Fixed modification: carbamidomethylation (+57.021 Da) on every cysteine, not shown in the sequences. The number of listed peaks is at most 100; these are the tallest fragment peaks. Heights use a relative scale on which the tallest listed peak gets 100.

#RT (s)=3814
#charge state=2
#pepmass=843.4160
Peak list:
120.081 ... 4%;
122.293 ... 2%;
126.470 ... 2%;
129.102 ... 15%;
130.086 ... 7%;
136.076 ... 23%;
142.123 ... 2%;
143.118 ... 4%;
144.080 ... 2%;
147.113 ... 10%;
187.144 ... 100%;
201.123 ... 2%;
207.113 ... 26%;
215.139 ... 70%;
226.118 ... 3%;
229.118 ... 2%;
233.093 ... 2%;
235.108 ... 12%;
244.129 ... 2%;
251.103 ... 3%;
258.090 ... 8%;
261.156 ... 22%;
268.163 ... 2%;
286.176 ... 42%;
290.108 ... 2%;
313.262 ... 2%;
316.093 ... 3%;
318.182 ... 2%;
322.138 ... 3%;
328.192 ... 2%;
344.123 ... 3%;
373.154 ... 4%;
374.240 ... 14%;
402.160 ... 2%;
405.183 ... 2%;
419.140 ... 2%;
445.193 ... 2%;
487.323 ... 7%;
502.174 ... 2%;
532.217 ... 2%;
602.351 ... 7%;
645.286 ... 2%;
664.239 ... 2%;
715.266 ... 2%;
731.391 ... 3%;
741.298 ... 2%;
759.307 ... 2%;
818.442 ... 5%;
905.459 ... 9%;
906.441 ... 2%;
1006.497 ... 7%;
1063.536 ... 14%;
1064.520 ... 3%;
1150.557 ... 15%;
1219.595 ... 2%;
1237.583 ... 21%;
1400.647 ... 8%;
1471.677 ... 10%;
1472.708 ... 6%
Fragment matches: 147.113 -> y1 +K; 261.156 -> y2 +N; 374.240 -> y3 +L; 487.323 -> y4 +I; 602.351 -> y5 +D; 731.391 -> y6 +E; 905.459 -> y8 +SS; 1006.497 -> y9 +T; 1063.536 -> y10 +G; 1150.557 -> y11 +S; 1237.583 -> y12 +S; 1400.647 -> y13 +Y; 1471.677 -> y14 +A; 215.139 -> b2 +TI; 286.176 -> b3 +A; 129.102 -> y1-18; 130.086 -> y1-17; 244.129 -> y2-17; 1219.595 -> y12-18; 268.163 -> b3-18; 187.144 -> a2; 201.123 -> DI-28 internal; 207.113 -> AY-28 internal; 229.118 -> DI internal; 233.093 -> YS-18 internal; 235.108 -> AY internal; 251.103 -> YS internal; 322.138 -> AYS internal; 419.140 -> SSED internal; 445.193 -> SEDI internal; 136.076 -> Y immonium
Shortlist:
1. TIAYSSGTSSEDILNK	99%
Modifications: none; Matched intensity: 86%; Bond coverage: 13 of 15; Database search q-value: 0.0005; Observed mass: 1684.817 Da

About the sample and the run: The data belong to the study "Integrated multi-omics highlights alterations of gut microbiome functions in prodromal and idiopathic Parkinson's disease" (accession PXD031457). Sample details: organism: human gut metagenome; material: feces. Proteins were subjected to digestion with trypsin. MS/MS acquired on Q Exactive HF.